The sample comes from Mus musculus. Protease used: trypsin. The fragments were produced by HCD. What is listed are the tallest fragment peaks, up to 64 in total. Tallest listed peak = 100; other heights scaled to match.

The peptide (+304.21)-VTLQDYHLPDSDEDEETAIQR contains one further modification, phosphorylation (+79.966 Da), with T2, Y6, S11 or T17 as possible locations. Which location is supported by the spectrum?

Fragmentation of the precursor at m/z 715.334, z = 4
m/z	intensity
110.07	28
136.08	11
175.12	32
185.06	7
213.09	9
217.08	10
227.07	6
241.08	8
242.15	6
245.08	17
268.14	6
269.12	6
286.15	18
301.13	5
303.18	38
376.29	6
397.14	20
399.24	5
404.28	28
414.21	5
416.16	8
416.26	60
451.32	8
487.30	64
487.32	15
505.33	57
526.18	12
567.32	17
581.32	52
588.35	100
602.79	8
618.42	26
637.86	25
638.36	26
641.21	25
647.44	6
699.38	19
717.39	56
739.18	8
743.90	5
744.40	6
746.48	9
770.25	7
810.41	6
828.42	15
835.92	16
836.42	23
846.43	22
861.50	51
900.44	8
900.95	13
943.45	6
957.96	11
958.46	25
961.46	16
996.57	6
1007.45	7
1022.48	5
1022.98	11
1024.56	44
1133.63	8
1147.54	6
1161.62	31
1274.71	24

Looking at b7++ at 581.32, b6 at 1024.56 and b7 at 1161.62, the match is with S11, not with Y6. Ion evidence (y5 at 588.35, y6 at 717.39 and y7 at 846.43) fits S11, not T17. The ions b2 at 505.33, b7++ at 581.32 and b5 at 861.50 fit S11 and not T2. S11 carries the modification: (+304.21)-VTLQDYHLPDS(+79.97)DEDEETAIQR.

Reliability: 99%
Ions assigned: 110.07 is imm H, 136.08 is imm Y, 175.12 is y1, 213.09 is internal PD, 217.08 is internal DE-CO, 227.07 is internal DE-H2O, 242.15 is internal LQ, 245.08 is internal DE, 286.15 is y2-NH3, 301.13 is internal YH, 303.18 is y2, 376.29 is a1, 399.24 is y3-NH3, 404.28 is b1, 414.21 is internal YHL, 416.16 is internal DYH, 416.26 is y3, 487.30 is y4, 487.32 is b2-H2O, 505.33 is b2, 581.32 is b7++, 588.35 is y5, 618.42 is b3, 637.86 is b8++, 638.36 is b8++ M+1, 699.38 is y6-H2O, 717.39 is y6, 739.18 is internal PDS(+79.97)DED, 743.90 is b10++, 744.40 is b10++ M+1, 746.48 is b4, 828.42 is y7-H2O, 835.92 is b12-H3PO4++, 836.42 is b12-H3PO4++ M+1, 846.43 is y7, 861.50 is b5, 900.44 is b13-H3PO4++, 900.95 is b13-H3PO4++ M+1, 943.45 is y8-H2O, 957.96 is b14-H3PO4++, 961.46 is y8, 996.57 is a6, 1022.48 is b15-H3PO4++, 1022.98 is b15-H3PO4++ M+1, 1024.56 is b6, 1133.63 is a7, 1161.62 is b7, 1274.71 is b8